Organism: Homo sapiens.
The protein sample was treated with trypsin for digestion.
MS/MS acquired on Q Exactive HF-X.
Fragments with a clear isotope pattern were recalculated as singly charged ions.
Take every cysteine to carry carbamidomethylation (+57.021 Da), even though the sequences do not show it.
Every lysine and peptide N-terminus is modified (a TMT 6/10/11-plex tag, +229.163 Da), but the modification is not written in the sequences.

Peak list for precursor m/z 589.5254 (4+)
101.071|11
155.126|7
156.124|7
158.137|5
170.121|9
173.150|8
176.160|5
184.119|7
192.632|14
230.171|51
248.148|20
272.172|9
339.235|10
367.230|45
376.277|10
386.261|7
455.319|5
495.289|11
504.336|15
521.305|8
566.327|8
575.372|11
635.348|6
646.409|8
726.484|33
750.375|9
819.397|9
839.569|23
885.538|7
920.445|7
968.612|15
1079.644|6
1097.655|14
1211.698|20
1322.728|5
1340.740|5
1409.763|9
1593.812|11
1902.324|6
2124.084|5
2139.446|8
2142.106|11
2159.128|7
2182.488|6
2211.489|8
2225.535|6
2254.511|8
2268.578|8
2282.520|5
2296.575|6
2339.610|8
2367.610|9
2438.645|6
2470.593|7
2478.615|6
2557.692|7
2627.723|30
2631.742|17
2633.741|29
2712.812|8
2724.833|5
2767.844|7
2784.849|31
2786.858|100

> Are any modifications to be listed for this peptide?
Yes, the following: phosphorylation on S4 and phosphorylation on S6.

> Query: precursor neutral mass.
The calculation (m/z − 1.00728) × 4 returns 2354.072 Da.

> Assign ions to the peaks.
- 272.172: y2
- 726.484: y4
- 839.569: y5
- 968.612: y6
- 1097.655: y7
- 1211.698: y8
- 1340.740: y9
- 367.230: b1
- 184.119: b1++
- 495.289: b2
- 248.148: b2++
- 566.327: b3
- 1079.644: y7-H2O
- 1322.728: y9-H2O
- 1409.763: y10-H3PO4
- 635.348: b4-H3PO4
- 750.375: b5-H3PO4
- 339.235: a1
- 101.071: immonium Q
- 230.171: intact tag

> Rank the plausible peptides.
HQAS(+79.97)DS(+79.97)ENEELPKPR [0.99]

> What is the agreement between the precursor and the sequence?
Expected m/z 589.5250; deviation +0.6 ppm.